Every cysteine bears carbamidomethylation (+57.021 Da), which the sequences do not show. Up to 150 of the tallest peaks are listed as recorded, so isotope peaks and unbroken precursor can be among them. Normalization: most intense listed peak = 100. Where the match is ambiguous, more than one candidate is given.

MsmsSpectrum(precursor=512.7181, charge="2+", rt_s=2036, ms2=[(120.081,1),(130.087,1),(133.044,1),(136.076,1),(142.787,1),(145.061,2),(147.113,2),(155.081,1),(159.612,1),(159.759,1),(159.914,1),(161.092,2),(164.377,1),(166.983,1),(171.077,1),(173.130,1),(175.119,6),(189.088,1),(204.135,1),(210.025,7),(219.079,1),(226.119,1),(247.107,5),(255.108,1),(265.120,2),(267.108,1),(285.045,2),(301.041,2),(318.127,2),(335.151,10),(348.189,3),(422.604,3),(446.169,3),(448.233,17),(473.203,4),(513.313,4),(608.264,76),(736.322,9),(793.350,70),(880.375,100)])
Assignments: {"175.119": "y1", "335.151": "y2", "448.233": "y3", "608.264": "y4", "736.322": "y5", "793.350": "y6", "880.375": "y7", "145.061": "b2", "133.044": "imm. C(cam)"}
Leading candidate: SGSGQCLCR (very strong)
Monoisotopic mass: 1023.4226 Da
Precursor error: -0.9 ppm
Intensity explained: 84%
Bond coverage: 7 of 8
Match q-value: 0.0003
Precursor neutral mass: 1023.422 Da
Peptide ends: one end was not made by the enzyme

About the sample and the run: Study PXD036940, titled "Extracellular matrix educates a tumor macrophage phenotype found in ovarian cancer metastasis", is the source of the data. The sample originates from Homo sapiens. The protease here was trypsin. Mass spectrometer used: Q Exactive.